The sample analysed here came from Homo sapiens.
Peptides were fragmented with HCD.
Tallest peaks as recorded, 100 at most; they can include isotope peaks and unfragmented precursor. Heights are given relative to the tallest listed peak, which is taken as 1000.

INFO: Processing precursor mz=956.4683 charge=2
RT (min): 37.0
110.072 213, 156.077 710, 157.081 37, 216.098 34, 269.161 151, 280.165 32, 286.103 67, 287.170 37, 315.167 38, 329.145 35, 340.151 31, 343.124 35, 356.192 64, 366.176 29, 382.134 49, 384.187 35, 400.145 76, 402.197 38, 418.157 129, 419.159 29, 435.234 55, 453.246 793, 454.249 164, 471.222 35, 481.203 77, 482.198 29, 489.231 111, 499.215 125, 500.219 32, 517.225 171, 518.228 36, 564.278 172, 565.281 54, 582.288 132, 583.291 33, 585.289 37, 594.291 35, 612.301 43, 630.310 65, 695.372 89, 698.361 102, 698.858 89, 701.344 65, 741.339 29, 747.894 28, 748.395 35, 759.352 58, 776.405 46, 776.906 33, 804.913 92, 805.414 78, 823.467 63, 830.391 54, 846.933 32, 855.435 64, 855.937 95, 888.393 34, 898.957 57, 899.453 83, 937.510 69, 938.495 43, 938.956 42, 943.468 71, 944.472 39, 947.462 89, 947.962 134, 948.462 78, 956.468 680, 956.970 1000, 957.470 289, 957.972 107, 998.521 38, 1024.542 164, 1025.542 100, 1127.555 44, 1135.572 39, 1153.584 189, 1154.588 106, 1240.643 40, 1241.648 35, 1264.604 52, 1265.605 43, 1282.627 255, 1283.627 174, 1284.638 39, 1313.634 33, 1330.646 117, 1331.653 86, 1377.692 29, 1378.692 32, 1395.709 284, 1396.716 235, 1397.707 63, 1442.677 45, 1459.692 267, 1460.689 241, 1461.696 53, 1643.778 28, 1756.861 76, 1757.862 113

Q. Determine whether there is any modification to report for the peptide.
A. The answer is no.

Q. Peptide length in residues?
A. Length: 18 residues.

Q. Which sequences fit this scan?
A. {"DSTGGVLEESNKIEPSLH": 0.99}

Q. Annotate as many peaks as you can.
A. y1 = 156.077; y2 = 269.161; y3 = 356.192; y4 = 453.246; y5 = 582.288; y6 = 695.372; y7 = 823.467; y8 = 937.510; y9 = 1024.542; y10 = 1153.584; y11 = 1282.627; y12 = 1395.709; y12++ = 698.361; y13++ = 747.894; y14++ = 776.405; y15++ = 804.913; y16++ = 855.435; y17++ = 898.957; b5 = 418.157; b6 = 517.225; b7 = 630.310; b8 = 759.352; b9 = 888.393; b13 = 1330.646; b14 = 1459.692; b16 = 1643.778; b17 = 1756.861; y4-H2O = 435.234; y5-H2O = 564.278; y10-H2O = 1135.572; y12-H2O = 1377.692; y12-NH3 = 1378.692; y16-NH3++ = 846.933; b3-H2O = 286.103; b4-H2O = 343.124; b5-H2O = 400.145; b6-H2O = 499.215; b7-H2O = 612.301; b8-H2O = 741.339; b14-NH3 = 1442.677; a6 = 489.231; parent-H2O++ = 947.462; parent-NH3++ = 947.962; parent++ = 956.468; TGG internal = 216.098; TGGV internal = 315.167; imm H = 110.072; y1 13C = 157.081; b5 13C = 419.159; y4 13C = 454.249; b6-H2O 13C = 500.219; b6 13C = 518.228; y5-H2O 13C = 565.281; y5 13C = 583.291; y12++ 13C = 698.858; y13++ 13C = 748.395; y14++ 13C = 776.906; y15++ 13C = 805.414; y16++ 13C = 855.937; y17++ 13C = 899.453; parent-NH3++ 13C = 948.462; parent++ 13C = 956.970; parent++ 13C2 = 957.470; parent++ 13C3 = 957.972; y9 13C = 1025.542; y10 13C = 1154.588; y11 13C = 1283.627; y11 13C2 = 1284.638; b13 13C = 1331.653; y12 13C = 1396.716; y12 13C2 = 1397.707; b14 13C = 1460.689; b14 13C2 = 1461.696; b17 13C = 1757.862